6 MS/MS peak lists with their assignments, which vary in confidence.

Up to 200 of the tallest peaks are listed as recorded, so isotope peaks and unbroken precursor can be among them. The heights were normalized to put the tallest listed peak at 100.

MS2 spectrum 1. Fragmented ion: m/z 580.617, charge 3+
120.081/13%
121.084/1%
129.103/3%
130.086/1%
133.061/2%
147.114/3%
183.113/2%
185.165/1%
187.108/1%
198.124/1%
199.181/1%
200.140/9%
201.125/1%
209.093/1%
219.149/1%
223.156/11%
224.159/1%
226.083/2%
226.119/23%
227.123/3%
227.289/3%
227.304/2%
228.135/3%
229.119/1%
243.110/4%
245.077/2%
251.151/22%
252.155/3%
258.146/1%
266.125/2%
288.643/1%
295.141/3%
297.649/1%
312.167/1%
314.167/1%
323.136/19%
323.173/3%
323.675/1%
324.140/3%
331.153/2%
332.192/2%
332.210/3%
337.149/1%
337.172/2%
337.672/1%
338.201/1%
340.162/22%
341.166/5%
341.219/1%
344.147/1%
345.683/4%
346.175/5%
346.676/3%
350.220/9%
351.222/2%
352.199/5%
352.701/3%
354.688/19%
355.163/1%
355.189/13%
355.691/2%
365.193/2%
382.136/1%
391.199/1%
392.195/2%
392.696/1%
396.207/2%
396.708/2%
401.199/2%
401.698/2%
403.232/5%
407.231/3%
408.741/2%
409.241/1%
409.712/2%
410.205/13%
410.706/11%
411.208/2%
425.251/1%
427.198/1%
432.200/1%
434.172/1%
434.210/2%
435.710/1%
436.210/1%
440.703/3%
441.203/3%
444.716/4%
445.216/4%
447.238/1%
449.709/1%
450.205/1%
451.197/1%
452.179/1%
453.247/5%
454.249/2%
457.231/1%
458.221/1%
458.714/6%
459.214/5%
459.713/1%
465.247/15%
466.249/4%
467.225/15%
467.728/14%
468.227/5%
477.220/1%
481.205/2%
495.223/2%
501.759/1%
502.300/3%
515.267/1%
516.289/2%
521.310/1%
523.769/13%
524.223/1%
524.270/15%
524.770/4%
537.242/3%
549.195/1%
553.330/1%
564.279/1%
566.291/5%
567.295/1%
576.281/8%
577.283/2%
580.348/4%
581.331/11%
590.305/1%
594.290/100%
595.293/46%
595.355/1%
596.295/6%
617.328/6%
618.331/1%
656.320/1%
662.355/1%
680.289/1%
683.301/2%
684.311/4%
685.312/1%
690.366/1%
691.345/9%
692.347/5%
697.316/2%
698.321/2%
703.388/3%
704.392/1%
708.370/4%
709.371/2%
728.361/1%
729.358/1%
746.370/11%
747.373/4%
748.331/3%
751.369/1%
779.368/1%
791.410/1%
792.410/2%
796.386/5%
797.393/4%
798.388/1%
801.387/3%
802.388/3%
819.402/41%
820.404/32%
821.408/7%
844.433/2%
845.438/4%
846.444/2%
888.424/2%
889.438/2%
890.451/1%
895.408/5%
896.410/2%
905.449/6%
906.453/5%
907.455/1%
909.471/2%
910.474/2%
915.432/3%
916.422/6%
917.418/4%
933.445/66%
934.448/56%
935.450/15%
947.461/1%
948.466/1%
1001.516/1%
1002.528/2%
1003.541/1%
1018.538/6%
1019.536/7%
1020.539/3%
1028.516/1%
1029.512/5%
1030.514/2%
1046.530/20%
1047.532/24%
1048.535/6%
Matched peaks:
m/z 147.114: y1 +K
m/z 332.192: y3 +GQ
m/z 403.232: y4 +A
m/z 502.300: y5 +V
m/z 617.328: y6 +D
m/z 746.370: y7 +E
m/z 845.438: y8 +V
m/z 477.220: b4
m/z 748.331: b7 +VN(deam)G
m/z 895.408: b8 +F
m/z 129.103: y1-18
m/z 130.086: y1-17
m/z 258.146: y2-17
m/z 728.361: y7-18
m/z 331.153: b3-18
m/z 120.081: imm. F
m/z 121.084: imm. F iso1
m/z 618.331: y6 iso1
m/z 729.358: y7-18 iso1
m/z 747.373: y7 iso1
m/z 846.444: y8 iso1
m/z 896.410: b8 iso1
Peptide call: NPHQVN(deam)GFVEDVAGQK
Certainty: 90%
PTMs: deamidation on N6 | Calculated monoisotopic mass: 1738.8275 Da | Bond coverage: 9 of 15

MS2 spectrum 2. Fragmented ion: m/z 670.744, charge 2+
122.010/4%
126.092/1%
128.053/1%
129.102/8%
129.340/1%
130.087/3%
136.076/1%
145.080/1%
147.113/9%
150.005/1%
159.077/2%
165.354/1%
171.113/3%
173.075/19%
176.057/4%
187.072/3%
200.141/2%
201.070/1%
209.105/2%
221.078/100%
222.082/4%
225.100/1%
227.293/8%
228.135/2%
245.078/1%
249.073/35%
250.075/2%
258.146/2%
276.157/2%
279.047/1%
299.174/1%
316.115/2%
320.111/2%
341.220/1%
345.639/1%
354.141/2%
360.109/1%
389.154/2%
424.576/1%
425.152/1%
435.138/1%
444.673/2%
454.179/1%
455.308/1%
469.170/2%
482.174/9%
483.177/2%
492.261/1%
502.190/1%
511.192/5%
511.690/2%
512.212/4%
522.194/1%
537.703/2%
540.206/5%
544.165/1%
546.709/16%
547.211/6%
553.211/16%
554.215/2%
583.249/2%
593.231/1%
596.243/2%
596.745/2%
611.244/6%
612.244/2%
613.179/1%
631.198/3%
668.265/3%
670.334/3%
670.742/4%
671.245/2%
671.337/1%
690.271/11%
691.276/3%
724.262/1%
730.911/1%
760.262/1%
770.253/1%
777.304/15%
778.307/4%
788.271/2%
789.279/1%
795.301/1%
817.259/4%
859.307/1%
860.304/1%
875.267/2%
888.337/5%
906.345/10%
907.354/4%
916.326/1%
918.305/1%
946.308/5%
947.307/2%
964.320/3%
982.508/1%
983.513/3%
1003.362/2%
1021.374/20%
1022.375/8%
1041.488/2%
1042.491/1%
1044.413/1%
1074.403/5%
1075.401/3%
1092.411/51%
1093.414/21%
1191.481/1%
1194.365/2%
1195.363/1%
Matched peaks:
m/z 147.113: y1 +K
m/z 276.157: y2 +E
m/z 425.152: y3 +C(mmts)
m/z 482.174: y4 +G
m/z 553.211: y5 +A
m/z 690.271: y6 +H
m/z 345.639: y6^2+
m/z 777.304: y7 +S
m/z 389.154: y7^2+
m/z 906.345: y8 +E
m/z 1021.374: y9 +D
m/z 511.192: y9^2+
m/z 1092.411: y10 +A
m/z 546.709: y10^2+
m/z 1191.481: y11 +V
m/z 596.243: y11^2+
m/z 249.073: b2 +C(mmts)V
m/z 320.111: b3 +A
m/z 435.138: b4 +D
m/z 788.271: b7 +ESH
m/z 859.307: b8 +A
m/z 916.326: b9 +G
m/z 1194.365: b11 +C(mmts)E
m/z 129.102: y1-18
m/z 130.087: y1-17
m/z 258.146: y2-18
m/z 888.337: y8-18
m/z 444.673: y8-18^2+
m/z 1003.362: y9-18
m/z 1074.403: y10-18
m/z 537.703: y10-18^2+
m/z 770.253: b7-18
m/z 122.010: a1
m/z 221.078: a2
m/z 670.742: p^2+
m/z 159.077: int. AD-28
m/z 171.113: int. VA
m/z 187.072: int. AD
m/z 209.105: int. HA
m/z 225.100: int. SH
m/z 245.078: int. DE
m/z 279.047: int. C(mmts)E
m/z 316.115: int. ADE
m/z 354.141: int. ESH
m/z 469.170: int. DESH
m/z 222.082: a2 iso1
m/z 250.075: b2 iso1
m/z 483.177: y4 iso1
m/z 511.690: y9^2+ iso1
m/z 547.211: y10^2+ iso1
m/z 554.215: y5 iso1
m/z 596.745: y11^2+ iso1
m/z 671.245: p^2+ iso1
m/z 691.276: y6 iso1
m/z 778.307: y7 iso1
m/z 789.279: b7 iso1
m/z 860.304: b8 iso1
m/z 907.354: y8 iso1
m/z 1022.375: y9 iso1
m/z 1075.401: y10-18 iso1
m/z 1093.414: y10 iso1
m/z 1195.363: b11 iso1
Peptide call: C(mmts)VADESHAGC(mmts)EK
Certainty: 99%
PTMs: methylthio (MMTS) blocking on C1 and methylthio (MMTS) blocking on C10 | Calculated monoisotopic mass: 1339.4665 Da | Bond coverage: 11 of 11

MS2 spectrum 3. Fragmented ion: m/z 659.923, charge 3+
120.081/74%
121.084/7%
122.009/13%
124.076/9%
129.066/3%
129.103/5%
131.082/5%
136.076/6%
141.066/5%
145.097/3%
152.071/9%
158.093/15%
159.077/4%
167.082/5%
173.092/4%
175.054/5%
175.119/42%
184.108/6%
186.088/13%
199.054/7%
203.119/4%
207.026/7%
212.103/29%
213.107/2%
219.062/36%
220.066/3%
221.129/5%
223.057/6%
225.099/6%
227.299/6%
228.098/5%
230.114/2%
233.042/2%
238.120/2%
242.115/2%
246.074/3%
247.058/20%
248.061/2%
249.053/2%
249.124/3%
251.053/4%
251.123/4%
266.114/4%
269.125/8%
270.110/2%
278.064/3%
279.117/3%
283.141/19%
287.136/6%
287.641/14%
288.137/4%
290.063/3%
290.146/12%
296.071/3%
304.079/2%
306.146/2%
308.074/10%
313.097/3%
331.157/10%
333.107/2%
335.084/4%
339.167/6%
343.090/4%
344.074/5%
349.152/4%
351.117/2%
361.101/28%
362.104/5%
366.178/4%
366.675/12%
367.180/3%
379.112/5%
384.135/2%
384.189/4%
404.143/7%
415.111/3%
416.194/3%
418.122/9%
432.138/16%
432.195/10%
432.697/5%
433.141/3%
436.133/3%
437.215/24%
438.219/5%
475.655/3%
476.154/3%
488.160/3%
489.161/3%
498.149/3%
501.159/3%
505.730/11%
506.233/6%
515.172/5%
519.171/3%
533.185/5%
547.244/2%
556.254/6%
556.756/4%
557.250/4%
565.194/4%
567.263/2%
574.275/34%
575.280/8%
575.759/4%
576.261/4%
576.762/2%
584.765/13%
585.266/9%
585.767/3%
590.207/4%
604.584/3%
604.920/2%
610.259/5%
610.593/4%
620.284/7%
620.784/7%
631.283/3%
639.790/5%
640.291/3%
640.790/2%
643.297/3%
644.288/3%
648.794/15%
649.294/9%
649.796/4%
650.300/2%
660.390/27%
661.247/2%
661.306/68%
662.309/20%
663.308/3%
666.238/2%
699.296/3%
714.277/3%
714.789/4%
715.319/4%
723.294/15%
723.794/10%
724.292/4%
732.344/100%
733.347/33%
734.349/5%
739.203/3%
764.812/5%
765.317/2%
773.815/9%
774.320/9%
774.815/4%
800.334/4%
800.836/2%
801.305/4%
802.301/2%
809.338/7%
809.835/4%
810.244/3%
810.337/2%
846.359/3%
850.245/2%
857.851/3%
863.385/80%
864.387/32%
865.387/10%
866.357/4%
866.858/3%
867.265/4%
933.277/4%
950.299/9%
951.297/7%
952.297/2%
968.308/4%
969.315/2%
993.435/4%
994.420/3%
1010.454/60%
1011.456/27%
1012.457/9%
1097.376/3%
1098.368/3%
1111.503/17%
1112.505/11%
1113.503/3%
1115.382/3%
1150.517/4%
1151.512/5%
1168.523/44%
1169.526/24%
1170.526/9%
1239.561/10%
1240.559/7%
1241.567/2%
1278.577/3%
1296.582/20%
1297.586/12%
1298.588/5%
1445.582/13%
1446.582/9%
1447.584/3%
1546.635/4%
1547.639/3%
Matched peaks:
m/z 175.119: y1 +R
m/z 290.146: y2 +D
m/z 437.215: y3 +F
m/z 574.275: y4 +H
m/z 287.641: y4^2+
m/z 331.157: y5^2+ +S
m/z 732.344: y6 +A
m/z 366.675: y6^2+
m/z 863.385: y7 +M
m/z 432.195: y7^2+
m/z 1010.454: y8 +F
m/z 505.730: y8^2+
m/z 1111.503: y9 +T
m/z 556.254: y9^2+
m/z 1168.523: y10 +G
m/z 584.765: y10^2+
m/z 1239.561: y11 +A
m/z 620.284: y11^2+
m/z 1296.582: y12 +G
m/z 648.794: y12^2+
m/z 1445.582: y13 +C(mmts)
m/z 723.294: y13^2+
m/z 1546.635: y14 +T
m/z 773.815: y14^2+
m/z 809.338: y15^2+ +A
m/z 866.357: y16^2+ +N
m/z 610.259: y17^3+ +P
m/z 247.058: b2 +C(mmts)P
m/z 361.101: b3 +N
m/z 432.138: b4 +A
m/z 533.185: b5 +T
m/z 739.203: b7 +C(mmts)G
m/z 810.244: b8 +A
m/z 867.265: b9 +G
m/z 968.308: b10 +T
m/z 1115.382: b11 +F
m/z 158.093: y1-17
m/z 557.250: y4-17
m/z 643.297: y5-18
m/z 715.319: y6-17
m/z 846.359: y7-17
m/z 993.435: y8-17
m/z 547.244: y9-18^2+
m/z 1150.517: y10-18
m/z 575.759: y10-18^2+
m/z 1278.577: y12-18
m/z 639.790: y12-18^2+
m/z 764.812: y14-18^2+
m/z 800.334: y15-18^2+
m/z 857.851: y16-17^2+
m/z 343.090: b3-18
m/z 344.074: b3-17
m/z 415.111: b4-17
m/z 515.172: b5-18
m/z 850.245: b9-17
m/z 950.299: b10-18
m/z 1097.376: b11-18
m/z 122.009: a1
m/z 219.062: a2
m/z 333.107: a3
m/z 404.143: a4
m/z 129.066: int. GA
m/z 131.082: int. GT-28
m/z 141.066: int. GT-18
m/z 145.097: int. AT-28
m/z 159.077: int. GT
m/z 173.092: int. AT
m/z 184.108: int. PN-28
m/z 186.088: int. NA
m/z 207.026: int. C(mmts)G
m/z 212.103: int. PN
m/z 221.129: int. TF-28
m/z 223.057: int. TC(mmts)-28
m/z 225.099: int. SH
m/z 230.114: int. AGT
m/z 233.042: int. TC(mmts)-18
m/z 249.124: int. TF
m/z 251.053: int. TC(mmts)
m/z 251.123: int. FM-28
m/z 269.125: int. NAT-18
m/z 278.064: int. C(mmts)GA
m/z 279.117: int. FM
m/z 283.141: int. PNA
m/z 287.136: int. NAT
m/z 288.137: int. GTF-18
m/z 290.063: int. TC(mmts)G-18
m/z 306.146: int. GTF
m/z 308.074: int. TC(mmts)G
m/z 335.084: int. C(mmts)GAG
m/z 379.112: int. ATC(mmts)G
m/z 384.189: int. PNAT
m/z 436.133: int. NATC(mmts)
m/z 590.207: int. PNATC(mmts)G
m/z 120.081: imm. F
m/z 121.084: imm. F iso1
m/z 213.107: int. PN iso1
m/z 220.066: a2 iso1
m/z 248.061: b2 iso1
m/z 362.104: b3 iso1
m/z 367.180: y6^2+ iso1
m/z 432.697: y7^2+ iso1
m/z 433.141: b4 iso1
m/z 438.219: y3 iso1
m/z 506.233: y8^2+ iso1
m/z 556.756: y9^2+ iso1
m/z 575.280: y4 iso1
m/z 576.261: y10-18^2+ iso1
m/z 576.762: y10-18^2+ iso2
m/z 585.266: y10^2+ iso1
m/z 585.767: y10^2+ iso2
m/z 610.593: y17^3+ iso1
m/z 620.784: y11^2+ iso1
m/z 640.291: y12-18^2+ iso1
m/z 640.790: y12-18^2+ iso2
m/z 649.294: y12^2+ iso1
m/z 649.796: y12^2+ iso2
m/z 650.300: y12^2+ iso3
m/z 723.794: y13^2+ iso1
m/z 724.292: y13^2+ iso2
m/z 733.347: y6 iso1
m/z 734.349: y6 iso2
m/z 765.317: y14-18^2+ iso1
m/z 774.320: y14^2+ iso1
m/z 774.815: y14^2+ iso2
m/z 800.836: y15-18^2+ iso1
m/z 809.835: y15^2+ iso1
m/z 810.337: y15^2+ iso2
m/z 864.387: y7 iso1
m/z 865.387: y7 iso2
m/z 866.858: y16^2+ iso1
m/z 951.297: b10-18 iso1
m/z 952.297: b10-18 iso2
m/z 969.315: b10 iso1
m/z 1011.456: y8 iso1
m/z 1012.457: y8 iso2
m/z 1112.505: y9 iso1
m/z 1113.503: y9 iso2
m/z 1151.512: y10-18 iso1
m/z 1169.526: y10 iso1
m/z 1170.526: y10 iso2
m/z 1240.559: y11 iso1
m/z 1241.567: y11 iso2
m/z 1297.586: y12 iso1
m/z 1298.588: y12 iso2
m/z 1446.582: y13 iso1
m/z 1447.584: y13 iso2
m/z 1547.639: y14 iso1
Peptide call: C(mmts)PNATC(mmts)GAGTFMASHFDR
Certainty: 99%
PTMs: methylthio (MMTS) blocking on C1 and methylthio (MMTS) blocking on C6 | Calculated monoisotopic mass: 1976.7460 Da | Bond coverage: 17 of 17

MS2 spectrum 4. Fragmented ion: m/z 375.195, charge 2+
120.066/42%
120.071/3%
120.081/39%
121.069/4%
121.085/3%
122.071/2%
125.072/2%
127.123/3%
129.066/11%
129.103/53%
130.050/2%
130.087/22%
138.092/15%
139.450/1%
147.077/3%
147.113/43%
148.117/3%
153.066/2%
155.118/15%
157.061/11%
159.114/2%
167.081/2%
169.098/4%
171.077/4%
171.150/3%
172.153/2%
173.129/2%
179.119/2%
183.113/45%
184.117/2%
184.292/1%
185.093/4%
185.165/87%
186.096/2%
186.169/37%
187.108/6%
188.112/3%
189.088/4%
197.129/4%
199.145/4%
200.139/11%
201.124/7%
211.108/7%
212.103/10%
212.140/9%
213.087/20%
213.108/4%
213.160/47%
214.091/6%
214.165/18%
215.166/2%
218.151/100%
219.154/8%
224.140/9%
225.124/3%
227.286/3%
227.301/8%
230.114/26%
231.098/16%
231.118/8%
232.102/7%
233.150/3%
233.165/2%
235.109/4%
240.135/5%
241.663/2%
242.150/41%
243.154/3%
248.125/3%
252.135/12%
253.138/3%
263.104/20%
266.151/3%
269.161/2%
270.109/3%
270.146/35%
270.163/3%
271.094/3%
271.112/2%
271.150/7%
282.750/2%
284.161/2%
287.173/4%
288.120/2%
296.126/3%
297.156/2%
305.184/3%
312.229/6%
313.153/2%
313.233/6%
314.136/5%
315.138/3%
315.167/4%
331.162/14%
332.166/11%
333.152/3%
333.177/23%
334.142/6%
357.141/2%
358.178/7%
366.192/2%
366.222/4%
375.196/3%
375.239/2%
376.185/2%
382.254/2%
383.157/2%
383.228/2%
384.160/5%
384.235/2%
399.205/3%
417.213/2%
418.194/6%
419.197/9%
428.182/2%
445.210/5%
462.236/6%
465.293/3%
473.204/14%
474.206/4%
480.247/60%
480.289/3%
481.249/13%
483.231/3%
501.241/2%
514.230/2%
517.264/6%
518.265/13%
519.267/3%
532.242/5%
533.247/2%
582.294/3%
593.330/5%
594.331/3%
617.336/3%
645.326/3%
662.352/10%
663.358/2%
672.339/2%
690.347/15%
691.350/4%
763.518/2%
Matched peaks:
m/z 147.113: y1 +K
m/z 218.151: y2 +A
m/z 333.177: y3 +D
m/z 480.247: y4 +F
m/z 593.330: y5 +I
m/z 662.352: y6 +S(-h2o)
m/z 157.061: b2 +SS(-h2o)
m/z 270.146: b3 +I
m/z 417.213: b4 +F
m/z 532.242: b5 +D
m/z 129.103: y1-18
m/z 130.087: y1-17
m/z 200.139: y2-18
m/z 201.124: y2-17
m/z 315.167: y3-18
m/z 462.236: y4-18
m/z 645.326: y6-17
m/z 252.135: b3-18
m/z 399.205: b4-18
m/z 514.230: b5-18
m/z 129.066: a2
m/z 242.150: a3
m/z 366.192: p-18^2+
m/z 375.196: p^2+
m/z 334.142: int. FDA
m/z 376.185: int. IFD
m/z 445.210: int. S(-h2o)IFD
m/z 120.081: imm. F
m/z 121.085: imm. F iso1
m/z 148.117: y1 iso1
m/z 219.154: y2 iso1
m/z 243.154: a3 iso1
m/z 253.138: b3-18 iso1
m/z 481.249: y4 iso1
m/z 533.247: b5 iso1
m/z 594.331: y5 iso1
m/z 663.358: y6 iso1
Peptide call: SS(-h2o)IFDAK
Certainty: 80%
Competing matches: S(-h2o)SIFDAK 10%
Same sequence; the site is what is uncertain.

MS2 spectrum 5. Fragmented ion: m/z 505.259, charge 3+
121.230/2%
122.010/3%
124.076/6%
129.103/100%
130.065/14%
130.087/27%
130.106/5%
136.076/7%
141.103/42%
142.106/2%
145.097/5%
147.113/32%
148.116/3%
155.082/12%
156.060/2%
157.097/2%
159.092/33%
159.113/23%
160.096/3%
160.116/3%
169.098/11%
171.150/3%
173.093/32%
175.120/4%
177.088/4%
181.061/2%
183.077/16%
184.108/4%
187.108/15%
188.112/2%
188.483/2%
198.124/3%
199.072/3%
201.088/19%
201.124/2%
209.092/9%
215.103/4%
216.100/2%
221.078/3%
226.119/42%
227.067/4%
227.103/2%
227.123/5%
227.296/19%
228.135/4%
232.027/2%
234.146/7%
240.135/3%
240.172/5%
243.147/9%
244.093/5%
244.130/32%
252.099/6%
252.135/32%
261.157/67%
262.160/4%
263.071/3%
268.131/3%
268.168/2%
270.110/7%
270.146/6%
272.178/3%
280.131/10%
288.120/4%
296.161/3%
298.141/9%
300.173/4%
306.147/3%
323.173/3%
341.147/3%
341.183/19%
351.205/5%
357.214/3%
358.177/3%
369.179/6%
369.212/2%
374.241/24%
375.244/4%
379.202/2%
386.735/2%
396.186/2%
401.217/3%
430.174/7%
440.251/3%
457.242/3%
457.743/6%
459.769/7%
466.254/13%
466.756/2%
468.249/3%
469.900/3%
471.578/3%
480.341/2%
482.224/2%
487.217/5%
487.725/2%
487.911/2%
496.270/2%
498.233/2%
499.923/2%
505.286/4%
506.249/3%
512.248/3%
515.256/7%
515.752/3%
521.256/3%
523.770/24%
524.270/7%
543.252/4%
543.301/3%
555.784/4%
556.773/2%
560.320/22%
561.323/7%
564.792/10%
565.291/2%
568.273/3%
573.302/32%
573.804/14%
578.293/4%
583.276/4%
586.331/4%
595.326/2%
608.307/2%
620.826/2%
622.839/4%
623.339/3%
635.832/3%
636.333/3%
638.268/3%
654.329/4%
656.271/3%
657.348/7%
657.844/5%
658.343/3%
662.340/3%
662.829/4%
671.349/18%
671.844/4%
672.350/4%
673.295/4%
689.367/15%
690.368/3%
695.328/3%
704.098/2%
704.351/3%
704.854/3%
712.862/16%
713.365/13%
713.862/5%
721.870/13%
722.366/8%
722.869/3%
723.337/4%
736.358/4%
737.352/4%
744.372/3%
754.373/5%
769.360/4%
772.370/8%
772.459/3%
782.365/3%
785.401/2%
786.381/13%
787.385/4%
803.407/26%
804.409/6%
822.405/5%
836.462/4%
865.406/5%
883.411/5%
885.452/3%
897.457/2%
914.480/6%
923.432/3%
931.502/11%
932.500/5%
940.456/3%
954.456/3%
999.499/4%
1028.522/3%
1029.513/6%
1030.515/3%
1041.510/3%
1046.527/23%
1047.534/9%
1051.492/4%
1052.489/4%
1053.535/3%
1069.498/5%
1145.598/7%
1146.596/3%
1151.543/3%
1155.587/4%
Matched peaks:
m/z 147.113: y1 +K
m/z 261.157: y2 +N
m/z 374.241: y3 +I
m/z 560.320: y4 +W
m/z 689.367: y5 +E
m/z 803.407: y6 +N
m/z 931.502: y7 +K
m/z 466.254: y7^2+
m/z 1046.527: y8 +D
m/z 523.770: y8^2+
m/z 1145.598: y9 +V
m/z 573.302: y9^2+
m/z 622.839: y10^2+ +V
m/z 657.348: y11^2+ +S(-h2o)
m/z 721.870: y12^2+ +E
m/z 201.088: b2 +AE
m/z 270.110: b3 +S(-h2o)
m/z 369.179: b4 +V
m/z 468.249: b5 +V
m/z 583.276: b6 +D
m/z 954.456: b9 +KNE
m/z 129.103: y1-18
m/z 130.087: y1-17
m/z 243.147: y2-18
m/z 244.130: y2-17
m/z 357.214: y3-17
m/z 671.349: y5-18
m/z 785.401: y6-18
m/z 786.381: y6-17
m/z 914.480: y7-17
m/z 457.743: y7-17^2+
m/z 1028.522: y8-18
m/z 1029.513: y8-17
m/z 515.256: y8-17^2+
m/z 564.792: y9-17^2+
m/z 712.862: y12-18^2+
m/z 183.077: b2-18
m/z 252.099: b3-18
m/z 173.093: a2
m/z 341.183: a4
m/z 440.251: a5
m/z 141.103: int. S(-h2o)V-28
m/z 169.098: int. S(-h2o)V
m/z 181.061: int. ES(-h2o)-18
m/z 187.108: int. VD-28
m/z 199.072: int. ES(-h2o)
m/z 215.103: int. VD
m/z 216.100: int. NE-28
m/z 228.135: int. IN
m/z 244.093: int. NE
m/z 268.168: int. S(-h2o)VV
m/z 272.178: int. WI-28
m/z 280.131: int. ES(-h2o)V-18
m/z 298.141: int. ES(-h2o)V
m/z 300.173: int. WI
m/z 430.174: int. NEW
m/z 457.242: int. VDKN
m/z 487.217: int. DKNE
m/z 159.092: imm. W
m/z 130.106: y1-18 iso1
m/z 142.106: int. S(-h2o)V-28 iso1
m/z 148.116: y1 iso1
m/z 160.096: imm. W iso1
m/z 188.112: int. VD-28 iso1
m/z 262.160: y2 iso1
m/z 375.244: y3 iso1
m/z 466.756: y7^2+ iso1
m/z 515.752: y8-17^2+ iso1
m/z 524.270: y8^2+ iso1
m/z 561.323: y4 iso1
m/z 565.291: y9-17^2+ iso1
m/z 573.804: y9^2+ iso1
m/z 623.339: y10^2+ iso1
m/z 657.844: y11^2+ iso1
m/z 658.343: y11^2+ iso2
m/z 672.350: y5-18 iso1
m/z 690.368: y5 iso1
m/z 713.365: y12-18^2+ iso1
m/z 713.862: y12-18^2+ iso2
m/z 722.366: y12^2+ iso1
m/z 722.869: y12^2+ iso2
m/z 787.385: y6-17 iso1
m/z 804.409: y6 iso1
m/z 932.500: y7 iso1
m/z 1030.515: y8-17 iso1
m/z 1047.534: y8 iso1
m/z 1146.596: y9 iso1
Peptide call: AES(-h2o)VVDKNEWINK
Certainty: 85%
Competing matches: something else 15%
PTMs: dehydration on S3 | Calculated monoisotopic mass: 1512.7573 Da | Bond coverage: 12 of 12

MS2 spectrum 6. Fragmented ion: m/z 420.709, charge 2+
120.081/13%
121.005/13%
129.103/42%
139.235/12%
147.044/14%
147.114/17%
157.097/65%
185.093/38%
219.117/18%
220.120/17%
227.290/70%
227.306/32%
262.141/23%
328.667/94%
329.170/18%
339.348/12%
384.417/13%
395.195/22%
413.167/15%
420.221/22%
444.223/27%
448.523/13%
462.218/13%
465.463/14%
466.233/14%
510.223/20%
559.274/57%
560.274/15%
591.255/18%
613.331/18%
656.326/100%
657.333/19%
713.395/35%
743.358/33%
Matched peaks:
m/z 147.114: y1 +K
m/z 262.141: y2 +D
m/z 462.218: y4 +AE
m/z 559.274: y5 +P
m/z 656.326: y6 +P
m/z 328.667: y6^2+
m/z 743.358: y7 +S
m/z 185.093: b2 +PS
m/z 129.103: y1-18
m/z 157.097: a2
m/z 395.195: int. PPAE
m/z 413.167: int. PAED
m/z 510.223: int. PPAED
m/z 329.170: y6^2+ iso1
m/z 560.274: y5 iso1
m/z 657.333: y6 iso1
Peptide call: PSPPAEDK
Certainty: 99%
PTMs: none | Calculated monoisotopic mass: 839.4025 Da | Bond coverage: 6 of 7

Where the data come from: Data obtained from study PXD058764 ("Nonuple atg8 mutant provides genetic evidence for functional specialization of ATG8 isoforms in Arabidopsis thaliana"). Organism of origin: Arabidopsis thaliana. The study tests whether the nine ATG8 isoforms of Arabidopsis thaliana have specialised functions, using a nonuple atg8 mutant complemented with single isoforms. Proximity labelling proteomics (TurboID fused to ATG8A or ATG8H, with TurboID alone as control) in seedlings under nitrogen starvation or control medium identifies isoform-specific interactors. The digesting enzyme was trypsin. Instrument and fragmentation method: Orbitrap Exploris 480, HCD.